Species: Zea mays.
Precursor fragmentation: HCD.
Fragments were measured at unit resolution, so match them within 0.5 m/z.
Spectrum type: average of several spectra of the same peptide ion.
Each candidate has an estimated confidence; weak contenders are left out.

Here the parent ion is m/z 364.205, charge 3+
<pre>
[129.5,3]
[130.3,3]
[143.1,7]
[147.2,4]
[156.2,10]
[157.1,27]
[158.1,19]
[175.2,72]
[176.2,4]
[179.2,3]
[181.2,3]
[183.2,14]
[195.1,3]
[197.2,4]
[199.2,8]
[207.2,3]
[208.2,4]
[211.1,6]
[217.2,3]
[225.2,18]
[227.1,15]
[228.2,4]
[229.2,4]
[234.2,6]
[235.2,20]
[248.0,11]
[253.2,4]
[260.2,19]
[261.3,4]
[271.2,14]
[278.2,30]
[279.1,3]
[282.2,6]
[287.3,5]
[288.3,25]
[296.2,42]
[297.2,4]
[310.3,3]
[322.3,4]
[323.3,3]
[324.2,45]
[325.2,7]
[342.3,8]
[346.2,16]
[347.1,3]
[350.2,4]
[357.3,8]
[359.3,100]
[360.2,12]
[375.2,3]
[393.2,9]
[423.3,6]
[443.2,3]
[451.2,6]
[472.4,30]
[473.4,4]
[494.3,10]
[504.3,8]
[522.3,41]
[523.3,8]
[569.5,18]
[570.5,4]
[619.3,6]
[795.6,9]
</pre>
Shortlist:
1. ASHPEPLALR	0.99
PTMs: none
Bond coverage: 7 of 9
Stretches of unproven order: A1-H3
Fragment assignments: [(157.1, "y1-18"), (175.2, "y1"), (271.2, "y2-17"), (278.2, "b3-18"), (288.3, "y2"), (296.2, "b3"), (310.3, "b6^2"), (342.3, "y3-17"), (359.3, "y3"), (360.2, "y3 M+1"), (375.2, "b4-18"), (393.2, "b4"), (472.4, "y4"), (473.4, "y4 M+1"), (504.3, "b5-18"), (522.3, "b5"), (523.3, "b5 M+1"), (569.5, "y5"), (570.5, "y5 M+1"), (619.3, "b6"), (795.6, "y7")]